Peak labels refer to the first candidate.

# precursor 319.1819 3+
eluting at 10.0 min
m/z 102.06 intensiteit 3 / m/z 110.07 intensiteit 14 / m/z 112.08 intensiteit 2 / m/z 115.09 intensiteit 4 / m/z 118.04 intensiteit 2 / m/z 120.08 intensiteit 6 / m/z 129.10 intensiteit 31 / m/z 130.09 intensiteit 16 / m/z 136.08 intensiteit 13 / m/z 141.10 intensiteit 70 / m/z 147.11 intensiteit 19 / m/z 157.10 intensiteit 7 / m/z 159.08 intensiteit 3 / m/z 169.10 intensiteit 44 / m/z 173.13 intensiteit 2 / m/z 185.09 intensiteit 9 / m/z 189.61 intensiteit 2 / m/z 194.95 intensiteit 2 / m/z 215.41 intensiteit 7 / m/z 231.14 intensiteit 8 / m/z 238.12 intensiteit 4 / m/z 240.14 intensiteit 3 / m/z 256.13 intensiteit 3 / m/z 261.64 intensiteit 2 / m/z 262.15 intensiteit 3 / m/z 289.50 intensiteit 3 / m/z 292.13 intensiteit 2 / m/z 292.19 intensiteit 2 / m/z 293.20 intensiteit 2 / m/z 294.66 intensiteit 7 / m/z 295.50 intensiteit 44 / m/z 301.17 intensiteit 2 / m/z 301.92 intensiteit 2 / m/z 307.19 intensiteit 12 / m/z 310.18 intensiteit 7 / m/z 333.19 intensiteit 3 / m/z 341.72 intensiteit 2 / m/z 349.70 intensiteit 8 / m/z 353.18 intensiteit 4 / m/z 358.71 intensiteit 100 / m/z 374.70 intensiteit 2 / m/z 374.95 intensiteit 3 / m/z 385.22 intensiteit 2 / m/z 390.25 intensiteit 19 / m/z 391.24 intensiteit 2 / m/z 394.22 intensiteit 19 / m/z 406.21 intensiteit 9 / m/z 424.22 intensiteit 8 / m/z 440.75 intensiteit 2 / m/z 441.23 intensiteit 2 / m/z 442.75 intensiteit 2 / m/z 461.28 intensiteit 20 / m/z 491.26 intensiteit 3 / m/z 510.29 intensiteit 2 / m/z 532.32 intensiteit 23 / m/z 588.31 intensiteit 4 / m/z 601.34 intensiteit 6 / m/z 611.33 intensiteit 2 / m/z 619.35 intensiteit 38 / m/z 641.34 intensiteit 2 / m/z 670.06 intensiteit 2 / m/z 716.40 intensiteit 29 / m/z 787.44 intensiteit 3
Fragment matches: 147.11 is y1, 390.25 is y3, 461.28 is y4, 231.14 is y4++, 532.32 is y5, 619.35 is y6, 310.18 is y6++, 716.40 is y7, 358.71 is y7++, 787.44 is y8, 394.22 is y8++, 442.75 is y9++, 295.50 is y9+++, 169.10 is b2, 240.14 is b3, 424.22 is b5, 129.10 is y1-H2O, 130.09 is y1-NH3, 601.34 is y6-H2O, 301.17 is y6-H2O++, 349.70 is y7-H2O++, 385.22 is y8-H2O++, 406.21 is b5-H2O, 141.10 is a2, 157.10 is internal PS-CO, 159.08 is internal SA, 185.09 is internal PS, 238.12 is internal APS-H2O, 256.13 is internal APS, 353.18 is internal PAPS
Possible sequences:
  APAPSAASRK (99%)
Formula: C40H70N14O13; Theoretical neutral mass: 954.5247 Da; Error: -0.8 ppm; Measured neutral mass: 954.524 Da; Termini: one end was not made by the enzyme

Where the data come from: The sample was taken from Mus musculus. Conditions of this sample: strain: C57BL/10J; extract: SDS lysate, MED FASP LysC and trypsin digest. Proteolysis was carried out with trypsin. MS/MS on Q Exactive HF, fragmentation by HCD.